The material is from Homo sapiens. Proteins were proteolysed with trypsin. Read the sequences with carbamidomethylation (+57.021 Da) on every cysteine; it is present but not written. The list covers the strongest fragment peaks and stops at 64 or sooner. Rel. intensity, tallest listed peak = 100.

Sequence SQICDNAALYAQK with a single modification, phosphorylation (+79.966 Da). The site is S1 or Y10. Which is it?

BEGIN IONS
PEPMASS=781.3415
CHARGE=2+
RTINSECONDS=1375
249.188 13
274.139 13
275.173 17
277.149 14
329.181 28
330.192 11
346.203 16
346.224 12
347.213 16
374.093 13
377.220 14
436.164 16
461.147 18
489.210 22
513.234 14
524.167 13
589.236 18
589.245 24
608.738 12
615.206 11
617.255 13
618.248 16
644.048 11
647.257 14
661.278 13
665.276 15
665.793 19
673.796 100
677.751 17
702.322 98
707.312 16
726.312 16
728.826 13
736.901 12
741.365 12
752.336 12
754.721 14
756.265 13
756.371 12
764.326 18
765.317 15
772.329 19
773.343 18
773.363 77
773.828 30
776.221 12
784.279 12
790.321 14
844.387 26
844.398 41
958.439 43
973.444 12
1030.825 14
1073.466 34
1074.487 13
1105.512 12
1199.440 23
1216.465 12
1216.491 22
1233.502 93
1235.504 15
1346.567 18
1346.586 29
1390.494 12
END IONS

Y10, not S1, is consistent with y11(2+) at 673.796, y5 at 702.322 and y10 at 1233.502. The location is Y10: SQICDNAALY[Phospho]AQK.

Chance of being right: 0.99
Interpreted peaks: 275.173 (y2), 329.181 (b3), 346.203 (y3), 461.147 (CDNA internal), 489.210 (b4), 589.236 (y4), 608.738 (y10-NH3(2+)), 617.255 (y10(2+)), 665.276 (y11-NH3(2+)), 673.796 (y11(2+)), 702.322 (y5), 728.826 (y12-H2O(2+)), 772.329 (parent-H2O(2+)), 773.363 (y6), 844.398 (y7), 958.439 (y8), 973.444 (b9), 1073.466 (y9), 1199.440 (b10-NH3), 1216.465 (b10), 1233.502 (y10), 1346.586 (y11)